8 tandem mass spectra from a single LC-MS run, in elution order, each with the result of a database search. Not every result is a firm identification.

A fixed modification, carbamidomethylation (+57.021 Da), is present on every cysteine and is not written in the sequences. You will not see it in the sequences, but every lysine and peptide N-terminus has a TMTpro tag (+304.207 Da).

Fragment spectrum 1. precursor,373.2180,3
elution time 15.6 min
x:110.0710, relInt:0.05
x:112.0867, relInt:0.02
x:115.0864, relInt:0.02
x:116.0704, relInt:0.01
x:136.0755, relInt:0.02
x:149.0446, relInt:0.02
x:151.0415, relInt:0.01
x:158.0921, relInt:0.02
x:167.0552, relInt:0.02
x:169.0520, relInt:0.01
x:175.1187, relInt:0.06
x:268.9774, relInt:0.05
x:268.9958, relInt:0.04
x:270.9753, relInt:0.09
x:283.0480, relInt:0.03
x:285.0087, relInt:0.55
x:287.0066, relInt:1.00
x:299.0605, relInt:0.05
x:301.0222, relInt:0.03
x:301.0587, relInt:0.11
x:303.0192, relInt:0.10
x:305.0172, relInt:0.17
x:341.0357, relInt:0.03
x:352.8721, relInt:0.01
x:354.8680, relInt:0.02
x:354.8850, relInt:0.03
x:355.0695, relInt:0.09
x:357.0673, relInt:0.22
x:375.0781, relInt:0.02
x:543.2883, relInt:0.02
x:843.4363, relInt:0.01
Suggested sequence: GGRPEAAR - probable, 90%
Explained intensity: 4%; Organism: Mus musculus; Stretches of unproven order: G1-R3, P4-A7
What each peak is: 112.0867 [imm(R-NH3)] | 158.0921 [y1-NH3] | 175.1187 [y1] | 543.2883 [y5]

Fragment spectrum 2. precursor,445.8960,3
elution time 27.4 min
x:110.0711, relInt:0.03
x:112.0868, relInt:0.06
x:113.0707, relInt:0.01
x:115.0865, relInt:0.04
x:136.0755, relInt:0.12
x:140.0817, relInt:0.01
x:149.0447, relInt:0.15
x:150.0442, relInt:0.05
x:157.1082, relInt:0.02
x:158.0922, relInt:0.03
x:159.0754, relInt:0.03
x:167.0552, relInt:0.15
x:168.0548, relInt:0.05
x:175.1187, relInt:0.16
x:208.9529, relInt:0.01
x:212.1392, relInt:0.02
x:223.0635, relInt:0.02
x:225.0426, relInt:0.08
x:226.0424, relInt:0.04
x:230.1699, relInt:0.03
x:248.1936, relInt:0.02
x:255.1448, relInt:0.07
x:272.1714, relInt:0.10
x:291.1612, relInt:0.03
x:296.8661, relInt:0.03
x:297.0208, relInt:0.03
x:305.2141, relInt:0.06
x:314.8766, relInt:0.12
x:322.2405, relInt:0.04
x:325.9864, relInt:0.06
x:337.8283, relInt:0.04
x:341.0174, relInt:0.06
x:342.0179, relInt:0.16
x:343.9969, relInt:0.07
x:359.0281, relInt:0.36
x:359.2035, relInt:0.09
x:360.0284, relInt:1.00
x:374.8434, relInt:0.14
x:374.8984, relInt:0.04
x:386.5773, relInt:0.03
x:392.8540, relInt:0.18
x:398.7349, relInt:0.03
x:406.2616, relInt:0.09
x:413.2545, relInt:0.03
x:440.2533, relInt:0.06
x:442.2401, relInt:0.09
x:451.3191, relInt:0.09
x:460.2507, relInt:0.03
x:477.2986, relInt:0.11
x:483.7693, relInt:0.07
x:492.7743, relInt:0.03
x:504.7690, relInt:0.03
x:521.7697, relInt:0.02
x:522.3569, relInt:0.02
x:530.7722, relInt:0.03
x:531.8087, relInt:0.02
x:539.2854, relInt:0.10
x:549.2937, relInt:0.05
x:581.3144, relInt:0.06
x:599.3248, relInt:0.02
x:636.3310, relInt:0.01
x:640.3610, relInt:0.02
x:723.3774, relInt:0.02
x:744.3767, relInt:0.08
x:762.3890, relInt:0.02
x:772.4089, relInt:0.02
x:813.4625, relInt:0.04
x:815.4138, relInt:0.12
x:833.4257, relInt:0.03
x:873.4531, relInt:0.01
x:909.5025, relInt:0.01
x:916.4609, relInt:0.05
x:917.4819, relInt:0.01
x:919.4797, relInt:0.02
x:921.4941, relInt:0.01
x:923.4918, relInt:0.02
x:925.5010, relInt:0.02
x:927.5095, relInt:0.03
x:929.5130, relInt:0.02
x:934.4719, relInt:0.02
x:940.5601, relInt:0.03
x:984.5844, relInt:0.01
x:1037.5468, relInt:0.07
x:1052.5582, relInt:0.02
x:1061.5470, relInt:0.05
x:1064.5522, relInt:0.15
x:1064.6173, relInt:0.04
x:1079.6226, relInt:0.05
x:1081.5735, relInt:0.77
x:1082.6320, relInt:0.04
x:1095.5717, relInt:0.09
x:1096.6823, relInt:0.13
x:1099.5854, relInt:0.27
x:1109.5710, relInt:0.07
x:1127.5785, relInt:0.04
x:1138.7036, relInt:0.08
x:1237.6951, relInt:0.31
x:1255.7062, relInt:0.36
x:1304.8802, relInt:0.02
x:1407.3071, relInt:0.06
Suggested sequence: TAYRT[+79.9663]SPR - favoured, 80%
What each peak is: 112.0868 [imm(R-NH3)] | 136.0755 [imm(Y)] | 157.1082 [y1-H2O] | 158.0922 [y1-NH3] | 175.1187 [y1] | 255.1448 [y2-NH3] | 272.1714 [y2] | 305.2141 [cleaved tag] | 359.2035 [y3] | 398.7349 [b4^2] | 406.2616 [b1] | 440.2533 [b5-H3PO4^2] | 442.2401 [y4-H3PO4] | 477.2986 [b2] | 483.7693 [b6-H3PO4^2] | 640.3610 [b3]

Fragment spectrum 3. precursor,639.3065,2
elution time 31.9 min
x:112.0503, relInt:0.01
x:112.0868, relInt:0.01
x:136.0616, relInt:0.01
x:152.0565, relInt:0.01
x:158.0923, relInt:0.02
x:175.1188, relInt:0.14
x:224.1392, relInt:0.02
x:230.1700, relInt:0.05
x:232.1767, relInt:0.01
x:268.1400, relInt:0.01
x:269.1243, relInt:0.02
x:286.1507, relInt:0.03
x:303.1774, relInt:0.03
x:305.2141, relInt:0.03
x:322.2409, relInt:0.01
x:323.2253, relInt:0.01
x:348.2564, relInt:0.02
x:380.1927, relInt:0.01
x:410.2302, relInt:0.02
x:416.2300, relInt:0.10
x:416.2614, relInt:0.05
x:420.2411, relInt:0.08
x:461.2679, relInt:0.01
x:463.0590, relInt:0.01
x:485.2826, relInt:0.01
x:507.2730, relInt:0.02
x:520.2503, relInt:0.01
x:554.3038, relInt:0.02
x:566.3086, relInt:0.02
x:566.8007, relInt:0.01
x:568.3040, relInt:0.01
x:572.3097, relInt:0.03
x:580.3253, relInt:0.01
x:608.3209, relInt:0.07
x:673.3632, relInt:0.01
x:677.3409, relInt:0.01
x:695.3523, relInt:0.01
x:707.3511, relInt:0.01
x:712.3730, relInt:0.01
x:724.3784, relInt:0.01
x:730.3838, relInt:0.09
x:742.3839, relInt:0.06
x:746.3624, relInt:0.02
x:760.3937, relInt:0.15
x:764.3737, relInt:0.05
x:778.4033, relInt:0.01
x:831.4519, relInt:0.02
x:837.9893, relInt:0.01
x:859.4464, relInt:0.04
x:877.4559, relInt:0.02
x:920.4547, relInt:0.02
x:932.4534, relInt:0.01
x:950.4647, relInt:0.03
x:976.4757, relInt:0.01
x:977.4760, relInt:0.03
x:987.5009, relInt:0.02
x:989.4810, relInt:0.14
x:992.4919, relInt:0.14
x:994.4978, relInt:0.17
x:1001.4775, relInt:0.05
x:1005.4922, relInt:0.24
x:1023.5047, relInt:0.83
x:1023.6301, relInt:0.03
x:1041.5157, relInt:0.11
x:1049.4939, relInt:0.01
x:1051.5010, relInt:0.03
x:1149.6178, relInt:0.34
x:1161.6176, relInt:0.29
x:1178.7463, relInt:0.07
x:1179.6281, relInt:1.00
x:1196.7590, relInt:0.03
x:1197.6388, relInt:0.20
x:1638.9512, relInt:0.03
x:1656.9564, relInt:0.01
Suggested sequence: DSTSS[+79.9663]LQR - probable, 90%
Explained intensity: 15%; Organism: Mus musculus; Stretches of unproven order: none
What each peak is: 112.0868 [imm(R-NH3)] | 158.0923 [y1-NH3] | 175.1188 [y1] | 286.1507 [y2-NH3] | 303.1774 [y2] | 305.2141 [cleaved tag] | 416.2614 [y3] | 420.2411 [b1] | 485.2826 [y4-H3PO4] | 507.2730 [b2] | 572.3097 [y5-H3PO4] | 580.3253 [a3] | 608.3209 [b3] | 673.3632 [y6-H3PO4] | 677.3409 [b4-H2O] | 695.3523 [b4] | 760.3937 [y7-H3PO4] | 764.3737 [b5-H3PO4] | 877.4559 [b6-H3PO4]

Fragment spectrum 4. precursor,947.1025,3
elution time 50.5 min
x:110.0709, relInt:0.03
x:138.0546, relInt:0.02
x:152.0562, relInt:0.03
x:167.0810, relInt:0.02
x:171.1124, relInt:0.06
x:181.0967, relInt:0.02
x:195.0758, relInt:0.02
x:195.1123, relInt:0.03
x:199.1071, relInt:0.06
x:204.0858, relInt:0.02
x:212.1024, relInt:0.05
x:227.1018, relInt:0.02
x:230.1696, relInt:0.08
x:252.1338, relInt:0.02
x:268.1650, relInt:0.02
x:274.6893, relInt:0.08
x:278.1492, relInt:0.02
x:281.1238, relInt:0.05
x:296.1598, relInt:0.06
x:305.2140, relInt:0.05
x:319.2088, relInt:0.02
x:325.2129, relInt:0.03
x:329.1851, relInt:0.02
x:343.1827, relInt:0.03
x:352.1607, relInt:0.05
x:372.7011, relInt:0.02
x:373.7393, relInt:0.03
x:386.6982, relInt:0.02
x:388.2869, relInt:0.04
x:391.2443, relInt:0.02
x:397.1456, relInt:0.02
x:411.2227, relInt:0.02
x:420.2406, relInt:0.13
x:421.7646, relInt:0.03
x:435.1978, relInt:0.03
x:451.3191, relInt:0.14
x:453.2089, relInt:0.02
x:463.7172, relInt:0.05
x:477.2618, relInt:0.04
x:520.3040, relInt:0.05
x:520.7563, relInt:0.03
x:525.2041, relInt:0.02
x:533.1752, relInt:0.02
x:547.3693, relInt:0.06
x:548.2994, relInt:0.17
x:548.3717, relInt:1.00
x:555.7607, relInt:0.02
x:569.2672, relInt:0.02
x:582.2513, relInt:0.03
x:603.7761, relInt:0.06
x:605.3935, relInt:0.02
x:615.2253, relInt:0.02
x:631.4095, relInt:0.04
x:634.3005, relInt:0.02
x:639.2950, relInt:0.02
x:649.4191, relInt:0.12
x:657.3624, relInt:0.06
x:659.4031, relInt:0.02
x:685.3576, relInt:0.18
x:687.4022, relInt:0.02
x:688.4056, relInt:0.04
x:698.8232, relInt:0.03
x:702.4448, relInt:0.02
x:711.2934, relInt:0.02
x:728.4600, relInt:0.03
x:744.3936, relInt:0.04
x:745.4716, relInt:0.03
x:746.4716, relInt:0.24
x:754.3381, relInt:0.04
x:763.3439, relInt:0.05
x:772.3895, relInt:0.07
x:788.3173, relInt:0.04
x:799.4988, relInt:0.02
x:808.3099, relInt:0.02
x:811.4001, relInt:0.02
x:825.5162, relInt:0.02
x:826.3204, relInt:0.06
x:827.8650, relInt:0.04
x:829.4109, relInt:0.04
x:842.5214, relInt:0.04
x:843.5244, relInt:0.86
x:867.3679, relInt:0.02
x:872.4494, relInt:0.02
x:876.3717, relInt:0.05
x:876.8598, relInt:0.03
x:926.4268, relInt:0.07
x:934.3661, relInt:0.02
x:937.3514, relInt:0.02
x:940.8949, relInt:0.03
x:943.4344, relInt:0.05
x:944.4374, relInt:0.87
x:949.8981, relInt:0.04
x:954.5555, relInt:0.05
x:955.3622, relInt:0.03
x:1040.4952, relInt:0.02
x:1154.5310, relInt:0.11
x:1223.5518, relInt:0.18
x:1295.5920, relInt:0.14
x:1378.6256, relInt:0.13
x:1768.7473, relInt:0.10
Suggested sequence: DGAHSGDPNS[+79.9663]ATEEDEPPTPK - favoured, 70%; else DGAHSGDPNSAT[+79.9663]EEDEPPTPK - outside chance, 30%
The peaks do not settle the modification site.
Organism: Mus musculus
What each peak is (best match): 110.0709 [imm(H)] | 171.1124 [int. PT-CO] | 181.0967 [int. PT-H2O] | 195.1123 [int. PP] | 199.1071 [int. PT] | 212.1024 [int. PN] | 227.1018 [int. EP] | 274.6893 [y2^2] | 278.1492 [int. PPT-H2O] | 296.1598 [int. PPT] | 305.2140 [cleaved tag] | 325.2129 [y3^2] | 343.1827 [b4^2] | 373.7393 [y4^2] | 386.6982 [b5^2] | 397.1456 [int. HSGD] | 420.2406 [b1] | 451.3191 [y1] | 463.7172 [b7-H2O^2] | 477.2618 [b2] | 520.3040 [a3] | 548.2994 [b3] | 548.3717 [y2] | 569.2672 [b9-H2O^2] | 631.4095 [y3-H2O] | 649.4191 [y3] | 657.3624 [a4] | 685.3576 [b4] | 698.8232 [b12-H3PO4^2] | 728.4600 [y4-H2O] | 744.3936 [a5] | 746.4716 [y4] | 763.3439 [b13-H3PO4^2] | 772.3895 [b5] | 811.4001 [b6-H2O] | 825.5162 [y5-H2O] | 827.8650 [b14-H3PO4^2] | 829.4109 [b6] | 843.5244 [y5] | 876.8598 [b14^2] | 926.4268 [b7-H2O] | 934.3661 [b15^2] | 944.4374 [b7] | 949.8981 [b16-H3PO4^2] | 954.5555 [y6-H2O] | 1295.5920 [b11-H3PO4]

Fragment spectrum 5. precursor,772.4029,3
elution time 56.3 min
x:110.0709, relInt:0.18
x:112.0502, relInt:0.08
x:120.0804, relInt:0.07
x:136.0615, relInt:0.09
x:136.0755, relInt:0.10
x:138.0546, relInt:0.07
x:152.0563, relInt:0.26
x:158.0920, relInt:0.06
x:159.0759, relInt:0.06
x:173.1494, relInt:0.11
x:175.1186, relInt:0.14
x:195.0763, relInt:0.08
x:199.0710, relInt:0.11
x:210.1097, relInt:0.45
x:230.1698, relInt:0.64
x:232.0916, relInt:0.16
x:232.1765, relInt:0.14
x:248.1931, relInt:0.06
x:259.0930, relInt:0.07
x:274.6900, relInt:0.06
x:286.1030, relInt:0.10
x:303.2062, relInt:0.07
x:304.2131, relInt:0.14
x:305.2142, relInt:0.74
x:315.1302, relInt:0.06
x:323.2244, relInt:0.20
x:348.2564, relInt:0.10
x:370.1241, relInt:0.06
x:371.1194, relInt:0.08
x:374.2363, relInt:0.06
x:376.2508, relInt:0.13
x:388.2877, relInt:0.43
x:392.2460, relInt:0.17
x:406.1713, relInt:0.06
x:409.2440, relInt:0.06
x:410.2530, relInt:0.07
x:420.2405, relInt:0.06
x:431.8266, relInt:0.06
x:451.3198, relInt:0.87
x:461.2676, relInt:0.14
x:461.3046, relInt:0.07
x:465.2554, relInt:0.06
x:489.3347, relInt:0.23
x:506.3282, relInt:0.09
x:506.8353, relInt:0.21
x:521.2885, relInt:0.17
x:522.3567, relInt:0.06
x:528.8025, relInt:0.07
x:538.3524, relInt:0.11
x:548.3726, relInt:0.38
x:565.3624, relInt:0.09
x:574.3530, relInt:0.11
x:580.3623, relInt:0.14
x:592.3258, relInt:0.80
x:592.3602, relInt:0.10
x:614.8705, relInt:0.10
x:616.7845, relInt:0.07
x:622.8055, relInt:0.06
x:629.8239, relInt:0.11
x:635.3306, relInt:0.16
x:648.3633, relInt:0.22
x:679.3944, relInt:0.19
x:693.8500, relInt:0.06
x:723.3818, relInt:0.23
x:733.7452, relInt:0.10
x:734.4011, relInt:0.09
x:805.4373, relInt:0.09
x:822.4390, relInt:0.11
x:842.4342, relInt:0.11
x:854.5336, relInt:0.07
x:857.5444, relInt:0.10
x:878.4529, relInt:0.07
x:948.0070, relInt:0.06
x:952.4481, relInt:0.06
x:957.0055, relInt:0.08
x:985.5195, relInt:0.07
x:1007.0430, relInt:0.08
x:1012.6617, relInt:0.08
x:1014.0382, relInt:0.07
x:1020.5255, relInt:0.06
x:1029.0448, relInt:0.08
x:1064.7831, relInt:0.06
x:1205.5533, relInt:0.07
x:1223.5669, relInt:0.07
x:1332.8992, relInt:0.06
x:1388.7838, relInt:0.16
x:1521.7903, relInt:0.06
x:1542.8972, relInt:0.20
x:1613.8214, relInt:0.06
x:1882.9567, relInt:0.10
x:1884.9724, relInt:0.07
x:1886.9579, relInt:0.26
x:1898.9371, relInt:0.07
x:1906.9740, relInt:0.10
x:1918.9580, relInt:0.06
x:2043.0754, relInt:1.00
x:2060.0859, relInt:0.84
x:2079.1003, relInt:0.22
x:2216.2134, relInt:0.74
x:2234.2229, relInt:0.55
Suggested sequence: SS[+79.9663]LGNDETDKEK - probable, 85%
Explained intensity: 18%; Organism: Mus musculus; Stretches of unproven order: S2-L3, G4-D6, T8-D9
What each peak is: 305.2142 [cleaved tag] | 392.2460 [b1] | 451.3198 [y1] | 461.2676 [b2-H3PO4] | 506.8353 [y3^2] | 574.3530 [b3-H3PO4] | 580.3623 [y2] | 614.8705 [y5^2] | 679.3944 [y6^2] | 822.4390 [y9^2] | 1012.6617 [y3] | 1205.5533 [b9-H3PO4]

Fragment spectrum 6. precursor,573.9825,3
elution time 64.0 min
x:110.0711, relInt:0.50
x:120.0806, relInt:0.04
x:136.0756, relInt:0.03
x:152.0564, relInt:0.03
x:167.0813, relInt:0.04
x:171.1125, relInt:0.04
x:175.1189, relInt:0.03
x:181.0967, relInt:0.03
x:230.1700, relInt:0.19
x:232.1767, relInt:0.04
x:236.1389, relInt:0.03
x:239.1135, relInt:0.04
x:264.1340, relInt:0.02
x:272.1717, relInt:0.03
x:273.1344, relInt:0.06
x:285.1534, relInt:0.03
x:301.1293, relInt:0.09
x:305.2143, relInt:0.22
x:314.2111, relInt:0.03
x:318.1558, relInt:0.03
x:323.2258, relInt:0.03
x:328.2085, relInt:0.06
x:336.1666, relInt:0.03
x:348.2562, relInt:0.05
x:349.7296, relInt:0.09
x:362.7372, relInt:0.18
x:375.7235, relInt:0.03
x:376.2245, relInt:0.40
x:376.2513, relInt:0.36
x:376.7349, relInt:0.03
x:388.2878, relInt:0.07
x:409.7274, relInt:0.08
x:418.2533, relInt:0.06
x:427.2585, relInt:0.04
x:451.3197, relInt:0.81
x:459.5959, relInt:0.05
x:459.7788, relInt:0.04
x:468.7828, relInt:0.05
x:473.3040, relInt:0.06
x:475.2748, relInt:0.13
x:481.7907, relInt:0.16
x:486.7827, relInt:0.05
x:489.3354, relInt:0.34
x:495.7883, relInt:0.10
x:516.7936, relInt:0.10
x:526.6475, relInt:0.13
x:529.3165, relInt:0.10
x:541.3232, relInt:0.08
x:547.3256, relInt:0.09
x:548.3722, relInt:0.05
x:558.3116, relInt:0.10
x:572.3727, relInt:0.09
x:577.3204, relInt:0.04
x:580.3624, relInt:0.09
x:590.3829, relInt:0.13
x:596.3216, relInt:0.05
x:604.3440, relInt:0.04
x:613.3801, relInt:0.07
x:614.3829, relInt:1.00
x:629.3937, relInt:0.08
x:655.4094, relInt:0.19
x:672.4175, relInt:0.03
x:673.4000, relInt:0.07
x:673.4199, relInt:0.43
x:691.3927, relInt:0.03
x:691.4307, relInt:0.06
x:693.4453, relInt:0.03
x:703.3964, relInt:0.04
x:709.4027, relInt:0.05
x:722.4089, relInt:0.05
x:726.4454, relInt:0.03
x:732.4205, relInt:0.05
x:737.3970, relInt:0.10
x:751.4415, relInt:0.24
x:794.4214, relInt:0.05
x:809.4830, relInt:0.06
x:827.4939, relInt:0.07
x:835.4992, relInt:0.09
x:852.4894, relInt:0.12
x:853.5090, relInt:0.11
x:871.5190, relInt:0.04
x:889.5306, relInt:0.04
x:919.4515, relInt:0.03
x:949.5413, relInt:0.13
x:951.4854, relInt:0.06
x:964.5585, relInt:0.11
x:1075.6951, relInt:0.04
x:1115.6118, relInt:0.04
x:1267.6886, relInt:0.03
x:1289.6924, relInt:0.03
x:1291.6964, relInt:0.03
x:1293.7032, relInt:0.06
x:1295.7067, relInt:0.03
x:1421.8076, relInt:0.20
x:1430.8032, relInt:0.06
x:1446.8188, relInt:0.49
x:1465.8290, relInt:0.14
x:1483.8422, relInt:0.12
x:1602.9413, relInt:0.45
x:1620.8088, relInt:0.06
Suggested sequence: ALTT[+79.9663]PTHYK - secure, 99%
Explained intensity: 49%; Organism: Mus musculus; Stretches of unproven order: none
What each peak is: 110.0711 [imm(H)] | 136.0756 [imm(Y)] | 239.1135 [int. TH] | 273.1344 [int. HY-CO] | 301.1293 [int. HY] | 305.2143 [cleaved tag] | 318.1558 [int. PTH-H2O] | 336.1666 [int. PTH] | 348.2562 [a1] | 376.2245 [y3^2] | 376.2513 [b1] | 451.3197 [y1] | 475.2748 [y5^2] | 489.3354 [b2] | 516.7936 [y6-H3PO4^2] | 541.3232 [p-H3PO4^3] | 572.3727 [b3-H2O] | 590.3829 [b3] | 614.3829 [y2] | 673.4199 [b4-H3PO4] | 751.4415 [y3] | 852.4894 [y4] | 871.5190 [b6-H3PO4] | 949.5413 [y5] | 951.4854 [b6-H2O]

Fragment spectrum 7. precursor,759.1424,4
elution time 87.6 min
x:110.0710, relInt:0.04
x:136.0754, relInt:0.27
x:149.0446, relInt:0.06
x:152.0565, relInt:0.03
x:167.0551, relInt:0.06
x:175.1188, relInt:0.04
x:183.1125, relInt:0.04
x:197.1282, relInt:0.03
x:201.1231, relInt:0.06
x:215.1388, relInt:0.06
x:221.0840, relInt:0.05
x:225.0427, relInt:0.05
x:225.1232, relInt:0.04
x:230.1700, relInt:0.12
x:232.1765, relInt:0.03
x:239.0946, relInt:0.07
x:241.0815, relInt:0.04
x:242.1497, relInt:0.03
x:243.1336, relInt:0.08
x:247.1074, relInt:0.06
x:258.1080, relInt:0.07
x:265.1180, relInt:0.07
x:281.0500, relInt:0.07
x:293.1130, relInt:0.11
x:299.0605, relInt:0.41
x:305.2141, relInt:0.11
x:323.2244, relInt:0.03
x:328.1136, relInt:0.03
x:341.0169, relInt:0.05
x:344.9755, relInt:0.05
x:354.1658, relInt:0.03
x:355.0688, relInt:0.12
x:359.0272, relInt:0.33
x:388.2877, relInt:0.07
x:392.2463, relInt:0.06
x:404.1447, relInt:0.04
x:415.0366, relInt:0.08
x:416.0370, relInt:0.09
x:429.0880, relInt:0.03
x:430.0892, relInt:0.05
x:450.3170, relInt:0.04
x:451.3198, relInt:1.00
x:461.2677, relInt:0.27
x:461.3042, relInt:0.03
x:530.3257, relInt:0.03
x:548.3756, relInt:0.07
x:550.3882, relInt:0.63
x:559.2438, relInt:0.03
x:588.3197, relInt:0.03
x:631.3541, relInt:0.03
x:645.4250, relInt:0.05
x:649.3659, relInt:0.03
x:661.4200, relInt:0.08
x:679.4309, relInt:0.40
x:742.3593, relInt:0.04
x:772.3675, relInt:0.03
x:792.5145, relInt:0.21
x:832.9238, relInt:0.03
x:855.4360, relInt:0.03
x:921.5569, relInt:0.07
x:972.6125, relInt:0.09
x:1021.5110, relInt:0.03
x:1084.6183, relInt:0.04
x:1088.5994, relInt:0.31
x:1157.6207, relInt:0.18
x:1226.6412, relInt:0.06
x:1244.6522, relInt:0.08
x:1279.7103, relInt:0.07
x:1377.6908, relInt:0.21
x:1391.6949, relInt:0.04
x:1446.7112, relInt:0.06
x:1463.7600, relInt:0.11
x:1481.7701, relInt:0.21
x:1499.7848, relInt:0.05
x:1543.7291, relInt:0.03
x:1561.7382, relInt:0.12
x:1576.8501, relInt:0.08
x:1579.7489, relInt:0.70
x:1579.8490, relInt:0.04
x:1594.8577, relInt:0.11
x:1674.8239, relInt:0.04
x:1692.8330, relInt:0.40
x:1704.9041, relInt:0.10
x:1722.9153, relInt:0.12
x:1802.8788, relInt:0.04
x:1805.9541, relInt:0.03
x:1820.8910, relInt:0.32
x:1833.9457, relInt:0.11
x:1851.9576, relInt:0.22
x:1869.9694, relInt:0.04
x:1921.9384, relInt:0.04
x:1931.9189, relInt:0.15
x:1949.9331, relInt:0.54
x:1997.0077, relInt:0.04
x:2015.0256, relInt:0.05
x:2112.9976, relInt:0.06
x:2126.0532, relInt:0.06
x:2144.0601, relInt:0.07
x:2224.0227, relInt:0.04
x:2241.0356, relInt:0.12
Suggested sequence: SS[+79.9663]PKSSDSDLQEYELEVK - secure, 99%
Explained intensity: 68%; Organism: Mus musculus; Stretches of unproven order: P3-K4, S6-D7, S8-D9
What each peak is: 136.0754 [imm(Y)] | 215.1388 [int. EL-CO] | 225.1232 [int. EL-H2O] | 242.1497 [int. LQ] | 243.1336 [int. EL] | 258.1080 [int. QE] | 265.1180 [int. EY-CO] | 293.1130 [int. EY] | 305.2141 [cleaved tag] | 392.2463 [b1] | 451.3198 [y1] | 461.2677 [b2-H3PO4] | 550.3882 [y2] | 559.2438 [b2] | 588.3197 [b5^2] | 661.4200 [y3-H2O] | 679.4309 [y3] | 792.5145 [y4] | 921.5569 [y5] | 1084.6183 [y6] | 1088.5994 [b4] | 1157.6207 [b5-H2O] | 1244.6522 [b6-H2O] | 1279.7103 [b7-H3PO4] | 1377.6908 [b7] | 1446.7112 [b8-H2O] | 1481.7701 [b9-H3PO4] | 1561.7382 [b9-H2O] | 1579.7489 [b9] | 1594.8577 [b10-H3PO4] | 1674.8239 [b10-H2O] | 1692.8330 [b10] | 1722.9153 [b11-H3PO4] | 1802.8788 [b11-H2O] | 1820.8910 [b11] | 1851.9576 [b12-H3PO4] | 1921.9384 [a12] | 1931.9189 [b12-H2O] | 1949.9331 [b12] | 2015.0256 [b13-H3PO4] | 2112.9976 [b13] | 2144.0601 [b14-H3PO4] | 2224.0227 [b14-H2O]

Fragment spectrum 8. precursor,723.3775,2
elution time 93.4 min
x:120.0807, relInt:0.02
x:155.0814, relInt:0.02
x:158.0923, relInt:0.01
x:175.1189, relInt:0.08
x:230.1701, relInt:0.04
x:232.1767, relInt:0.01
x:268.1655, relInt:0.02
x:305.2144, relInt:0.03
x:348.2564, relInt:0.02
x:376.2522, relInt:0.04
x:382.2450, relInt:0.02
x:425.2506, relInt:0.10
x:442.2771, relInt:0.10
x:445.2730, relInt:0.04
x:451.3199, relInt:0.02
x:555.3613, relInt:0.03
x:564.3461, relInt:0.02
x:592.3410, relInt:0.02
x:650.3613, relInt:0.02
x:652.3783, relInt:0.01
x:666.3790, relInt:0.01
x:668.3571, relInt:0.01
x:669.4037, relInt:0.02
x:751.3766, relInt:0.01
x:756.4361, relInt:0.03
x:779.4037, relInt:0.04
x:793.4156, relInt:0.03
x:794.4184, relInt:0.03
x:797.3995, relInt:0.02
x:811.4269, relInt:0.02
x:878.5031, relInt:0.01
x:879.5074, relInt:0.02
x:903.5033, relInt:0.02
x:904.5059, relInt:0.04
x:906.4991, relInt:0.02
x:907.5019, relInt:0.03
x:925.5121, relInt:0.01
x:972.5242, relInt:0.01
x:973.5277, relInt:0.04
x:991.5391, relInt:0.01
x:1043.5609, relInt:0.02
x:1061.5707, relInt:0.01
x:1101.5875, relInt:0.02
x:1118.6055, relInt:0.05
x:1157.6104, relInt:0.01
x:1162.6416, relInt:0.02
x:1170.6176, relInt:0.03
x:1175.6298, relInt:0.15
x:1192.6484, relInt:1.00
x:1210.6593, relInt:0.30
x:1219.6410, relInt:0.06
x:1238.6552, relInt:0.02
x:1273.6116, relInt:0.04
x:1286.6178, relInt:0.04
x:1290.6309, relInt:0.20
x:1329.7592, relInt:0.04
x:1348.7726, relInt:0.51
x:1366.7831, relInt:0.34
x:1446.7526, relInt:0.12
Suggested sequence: AS[+79.9663]FSNLPGLR - probable, 90%
Explained intensity: 15%; Organism: Mus musculus; Stretches of unproven order: P7-L9
What each peak is: 120.0807 [imm(F)] | 158.0923 [y1-NH3] | 175.1189 [y1] | 305.2144 [cleaved tag] | 348.2564 [a1] | 376.2522 [b1] | 425.2506 [y4-NH3] | 442.2771 [y4] | 445.2730 [b2-H3PO4] | 555.3613 [y5] | 592.3410 [b3-H3PO4] | 652.3783 [y6-NH3] | 669.4037 [y6] | 756.4361 [y7] | 793.4156 [b5-H3PO4] | 903.5033 [y8] | 906.4991 [b6-H3PO4] | 972.5242 [y9-H3PO4]

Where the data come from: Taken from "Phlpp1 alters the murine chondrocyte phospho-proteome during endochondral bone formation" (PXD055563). Biological source: Mus musculus. Proteins were digested with trypsin. Acquired on Orbitrap Fusion Lumos.